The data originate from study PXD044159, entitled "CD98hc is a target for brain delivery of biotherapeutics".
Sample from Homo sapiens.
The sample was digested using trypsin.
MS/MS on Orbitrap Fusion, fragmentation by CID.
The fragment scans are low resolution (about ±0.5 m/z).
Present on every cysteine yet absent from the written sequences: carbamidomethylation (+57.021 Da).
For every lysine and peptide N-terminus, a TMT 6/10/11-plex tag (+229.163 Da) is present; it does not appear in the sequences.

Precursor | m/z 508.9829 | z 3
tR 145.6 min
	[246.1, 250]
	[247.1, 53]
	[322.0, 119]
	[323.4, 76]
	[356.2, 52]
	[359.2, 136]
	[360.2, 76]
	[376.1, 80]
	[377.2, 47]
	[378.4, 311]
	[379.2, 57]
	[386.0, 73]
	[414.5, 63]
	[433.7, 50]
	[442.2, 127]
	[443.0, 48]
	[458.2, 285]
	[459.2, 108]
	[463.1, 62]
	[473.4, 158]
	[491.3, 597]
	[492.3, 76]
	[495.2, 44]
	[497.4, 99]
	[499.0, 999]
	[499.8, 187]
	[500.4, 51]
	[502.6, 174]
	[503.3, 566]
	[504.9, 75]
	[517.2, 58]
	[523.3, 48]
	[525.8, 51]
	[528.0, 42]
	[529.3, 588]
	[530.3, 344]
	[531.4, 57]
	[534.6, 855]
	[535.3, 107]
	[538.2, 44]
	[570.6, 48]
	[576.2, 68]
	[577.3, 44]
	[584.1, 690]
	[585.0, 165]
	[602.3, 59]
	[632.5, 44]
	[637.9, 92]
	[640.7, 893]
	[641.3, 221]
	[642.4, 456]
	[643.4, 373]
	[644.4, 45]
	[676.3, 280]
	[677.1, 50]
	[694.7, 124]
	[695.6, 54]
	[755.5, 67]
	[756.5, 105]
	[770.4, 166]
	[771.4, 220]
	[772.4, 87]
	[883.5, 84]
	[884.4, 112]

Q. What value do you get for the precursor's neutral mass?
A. 1523.927 Da. Working: subtract the proton mass 1.00728 from the m/z, then multiply by 3.

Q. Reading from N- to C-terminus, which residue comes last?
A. Arginine, R.

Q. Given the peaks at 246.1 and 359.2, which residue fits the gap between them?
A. The residue matching the gap of 113.1 is leucine or isoleucine (L/I), residue mass 113.1.

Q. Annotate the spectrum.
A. y2 +AR = 246.1, y3 +L = 359.2, y4 +V = 458.2, y5 +A = 529.3, y6 +L = 642.4, y7 +Q = 770.4, y10++ +NGL = 528.0, b6 = 755.5, b6++ = 378.4, b8++ +QL = 499.0, b9++ +A = 534.6, b11++ +VL = 640.7, b12++ +A = 676.3, y8++ or b7++ = 442.2, b10++ or y11++ = 584.1, b7 or y8 = 883.5, p-H2O+++ = 503.3, y4 M+1 = 459.2

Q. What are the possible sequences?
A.
* AGLNGLQLAVLAR | 99%

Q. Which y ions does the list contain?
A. y2, y3, y4, y5, y6, y7 and y10.

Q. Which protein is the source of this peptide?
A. ATPase WRNIP1 (WRNIP1, Q96S55), residues 442 to 454.